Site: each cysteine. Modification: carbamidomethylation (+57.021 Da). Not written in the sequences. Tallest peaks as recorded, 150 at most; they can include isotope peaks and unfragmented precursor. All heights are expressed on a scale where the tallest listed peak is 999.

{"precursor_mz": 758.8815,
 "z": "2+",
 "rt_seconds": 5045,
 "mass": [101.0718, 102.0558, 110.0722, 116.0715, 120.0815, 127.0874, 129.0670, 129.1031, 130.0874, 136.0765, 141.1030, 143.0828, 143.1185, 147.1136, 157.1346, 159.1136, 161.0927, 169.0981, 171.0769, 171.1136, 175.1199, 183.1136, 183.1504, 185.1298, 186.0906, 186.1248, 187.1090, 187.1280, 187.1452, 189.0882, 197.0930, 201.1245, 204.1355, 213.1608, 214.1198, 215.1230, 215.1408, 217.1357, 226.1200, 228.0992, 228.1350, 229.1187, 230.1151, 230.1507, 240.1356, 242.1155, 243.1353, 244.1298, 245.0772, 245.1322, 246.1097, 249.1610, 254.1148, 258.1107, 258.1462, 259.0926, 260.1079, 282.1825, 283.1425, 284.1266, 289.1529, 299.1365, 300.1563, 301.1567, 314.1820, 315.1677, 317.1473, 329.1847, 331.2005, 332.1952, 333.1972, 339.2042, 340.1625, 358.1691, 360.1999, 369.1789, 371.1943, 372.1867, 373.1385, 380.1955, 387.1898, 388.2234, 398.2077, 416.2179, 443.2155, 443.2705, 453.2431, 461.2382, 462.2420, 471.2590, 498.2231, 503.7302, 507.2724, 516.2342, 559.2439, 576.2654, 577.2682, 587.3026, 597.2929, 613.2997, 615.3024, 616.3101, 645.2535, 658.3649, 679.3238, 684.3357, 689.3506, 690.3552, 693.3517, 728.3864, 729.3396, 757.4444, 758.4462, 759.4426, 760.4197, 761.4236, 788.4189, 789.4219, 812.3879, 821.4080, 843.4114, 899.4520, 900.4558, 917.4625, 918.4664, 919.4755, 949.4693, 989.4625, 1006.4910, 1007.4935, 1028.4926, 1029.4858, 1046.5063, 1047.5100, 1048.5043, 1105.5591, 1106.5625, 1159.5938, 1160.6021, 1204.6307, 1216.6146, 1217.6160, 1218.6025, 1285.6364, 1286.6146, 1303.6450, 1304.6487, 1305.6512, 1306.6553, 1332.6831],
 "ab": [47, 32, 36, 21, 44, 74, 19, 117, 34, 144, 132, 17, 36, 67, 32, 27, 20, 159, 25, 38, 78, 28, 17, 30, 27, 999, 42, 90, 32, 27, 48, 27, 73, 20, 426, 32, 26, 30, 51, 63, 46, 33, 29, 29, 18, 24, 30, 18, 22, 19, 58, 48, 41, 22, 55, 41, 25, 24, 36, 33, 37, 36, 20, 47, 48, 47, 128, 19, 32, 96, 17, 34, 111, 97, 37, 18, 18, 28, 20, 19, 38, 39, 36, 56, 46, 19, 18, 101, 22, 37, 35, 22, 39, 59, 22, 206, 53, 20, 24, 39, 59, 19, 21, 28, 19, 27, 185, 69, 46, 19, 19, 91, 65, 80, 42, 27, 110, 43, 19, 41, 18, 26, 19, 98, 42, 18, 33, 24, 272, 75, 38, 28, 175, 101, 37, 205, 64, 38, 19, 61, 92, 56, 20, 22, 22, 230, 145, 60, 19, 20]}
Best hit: NVSGIEEVIDEQGK [99%]
Explained intensity: 57%
Cleavages seen: 12 of 13
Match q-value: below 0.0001
Protein's organism: Candida albicans
Peak labels: y1 (147.1136), y2 (204.1355), y3 (332.1952), y4 (461.2382), y5 (576.2654), y6 (689.3506), y7 (788.4189), y8 (917.4625), y9 (1046.5063), y10 (1159.5938), y11 (1216.6146), y12 (1303.6450), b2 (214.1198), b5 (471.2590), b7 (729.3396), y1-H2O (129.1031), y1-NH3 (130.0874), y2-NH3 (187.1090), y3-H2O (314.1820), y3-NH3 (315.1677), y5-NH3 (559.2439), y8-H2O (899.4520), y9-H2O (1028.4926), y12-H2O (1285.6364), y12-NH3 (1286.6146), y13-NH3++ (693.3517), b2-NH3 (197.0930), b3-H2O (283.1425), b3-NH3 (284.1266), b4-H2O (340.1625), a2 (186.1248), GI-CO internal (143.1185), GI internal (171.1136), EV-CO internal (201.1245), VI internal (213.1608), IE-CO internal (215.1408), VSG-H2O internal (226.1200), EV internal (229.1187), EQ-CO internal (230.1151), SGI-H2O internal (240.1356), IE internal (243.1353), VSG internal (244.1298), DE internal (245.0772), EQ internal (258.1107), SGI internal (258.1462), EE internal (259.0926), GIE internal (300.1563), DEQ internal (373.1385), SGIE internal (387.1898), immonium Q (101.0718), immonium E (102.0558), a2 iso1 (187.1280), b2 iso1 (215.1230), y3 iso1 (333.1972), y4 iso1 (462.2420), y5 iso1 (577.2682), y6 iso1 (690.3552), y7 iso1 (789.4219), y8-H2O iso1 (900.4558), y8 iso1 (918.4664), y8 iso2 (919.4755), y9 iso1 (1047.5100), y9 iso2 (1048.5043), y10 iso1 (1160.6021), y11 iso1 (1217.6160), y12 iso1 (1304.6487), y12 iso2 (1305.6512), y12 iso3 (1306.6553)

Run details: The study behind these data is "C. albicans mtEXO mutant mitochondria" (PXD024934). Sample organism: Candida albicans. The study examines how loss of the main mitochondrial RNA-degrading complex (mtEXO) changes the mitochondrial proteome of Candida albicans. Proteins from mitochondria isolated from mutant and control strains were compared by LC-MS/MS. Experimental condition: material: isolated mitochondria; extract: FASP trypsin digest. Proteins were proteolysed with trypsin. MS/MS on LTQ Orbitrap Elite, fragmentation by HCD.